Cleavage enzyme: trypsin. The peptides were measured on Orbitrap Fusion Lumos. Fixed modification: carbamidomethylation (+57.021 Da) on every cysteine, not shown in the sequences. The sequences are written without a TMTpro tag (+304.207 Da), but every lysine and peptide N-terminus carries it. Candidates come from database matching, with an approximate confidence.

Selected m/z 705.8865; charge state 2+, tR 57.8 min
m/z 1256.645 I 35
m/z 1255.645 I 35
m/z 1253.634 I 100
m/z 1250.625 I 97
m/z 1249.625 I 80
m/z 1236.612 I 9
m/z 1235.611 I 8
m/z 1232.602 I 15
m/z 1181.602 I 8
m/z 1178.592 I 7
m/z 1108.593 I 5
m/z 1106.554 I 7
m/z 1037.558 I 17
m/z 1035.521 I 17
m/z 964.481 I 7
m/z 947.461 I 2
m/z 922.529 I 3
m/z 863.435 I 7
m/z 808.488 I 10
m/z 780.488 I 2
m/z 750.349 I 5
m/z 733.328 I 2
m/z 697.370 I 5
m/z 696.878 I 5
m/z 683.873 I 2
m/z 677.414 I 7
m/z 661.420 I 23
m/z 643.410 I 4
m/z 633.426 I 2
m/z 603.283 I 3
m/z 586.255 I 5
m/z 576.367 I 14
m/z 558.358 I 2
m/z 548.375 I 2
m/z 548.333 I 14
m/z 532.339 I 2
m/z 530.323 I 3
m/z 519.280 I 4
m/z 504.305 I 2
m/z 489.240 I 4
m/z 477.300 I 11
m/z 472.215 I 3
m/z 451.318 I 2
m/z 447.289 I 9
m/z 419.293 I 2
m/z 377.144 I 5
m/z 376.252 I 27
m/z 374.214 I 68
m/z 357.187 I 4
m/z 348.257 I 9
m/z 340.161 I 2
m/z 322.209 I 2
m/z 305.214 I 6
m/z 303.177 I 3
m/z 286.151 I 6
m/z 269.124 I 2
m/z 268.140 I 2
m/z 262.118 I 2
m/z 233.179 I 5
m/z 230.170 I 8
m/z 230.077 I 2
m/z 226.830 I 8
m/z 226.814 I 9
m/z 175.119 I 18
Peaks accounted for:
175.119	y1
303.177	y2
374.214	y3
489.240	y4
603.283	y5
750.349	y6
863.435	y7
964.481	y8
1035.521	y9
376.252	b1
447.289	b2
548.333	b3
661.420	b4
808.488	b5
922.529	b6
1037.558	b7
1108.593	b8
286.151	y2-NH3
357.187	y3-NH3
472.215	y4-NH3
586.255	y5-NH3
733.328	y6-NH3
947.461	y8-NH3
530.323	b3-H2O
643.410	b4-H2O
348.257	a1
419.293	a2
633.426	a4
780.488	a5
696.878	precursor-H2O++
697.370	precursor-NH3++
377.144	FND internal
305.214	tag ion
Candidates, best first: {"AATLFNDAQR": 0.99}
Modifications: only the fixed ones
Monoisotopic mass: 1409.7588 Da
Error: -0.2 ppm
Matched intensity: 38%
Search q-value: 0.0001
Precursor neutral mass: 1409.758 Da
Stretches of unproven order: none